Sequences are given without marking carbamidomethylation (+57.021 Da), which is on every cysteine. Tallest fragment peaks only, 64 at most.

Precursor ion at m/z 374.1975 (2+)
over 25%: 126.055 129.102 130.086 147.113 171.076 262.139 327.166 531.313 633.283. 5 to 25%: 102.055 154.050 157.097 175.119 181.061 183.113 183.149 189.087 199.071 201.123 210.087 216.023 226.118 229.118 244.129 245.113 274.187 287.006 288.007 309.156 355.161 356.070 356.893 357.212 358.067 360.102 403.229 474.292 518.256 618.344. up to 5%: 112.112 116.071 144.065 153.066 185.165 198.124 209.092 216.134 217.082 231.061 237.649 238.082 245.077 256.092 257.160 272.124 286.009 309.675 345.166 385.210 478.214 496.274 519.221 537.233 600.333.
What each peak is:
y1: 147.113
y2: 262.139
y4: 474.292
y4²⁺: 237.649
y5: 531.313
y6: 618.344
y6²⁺: 309.675
b2: 217.082
y1-H2O: 129.102
y1-NH3: 130.086
y2-H2O: 244.129
y2-NH3: 245.113
y3-H2O: 357.212
y6-H2O: 600.333
b2-H2O: 199.071
b3-H2O: 256.092
b4-H2O: 355.161
a1: 102.055
a2: 189.087
int(GVLD): 385.210
Best hit: ESGVLDK
Conf.: fairly high
Modified residues: none
Elemental formula: C31H54N8O13
Theoretical neutral mass: 746.3810 Da
Mass error: -0.8 ppm
Intensity explained: 50%
Bond coverage: 5 of 6

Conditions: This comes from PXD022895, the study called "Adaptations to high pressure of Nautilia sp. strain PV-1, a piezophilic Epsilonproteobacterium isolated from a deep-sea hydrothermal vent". The analysed material came from Nautilia sp. PV-1. The sample: strain: PV-1; material: cells; genome: NZ_CP026530. Protease: trypsin. Instrument | Q Exactive HF.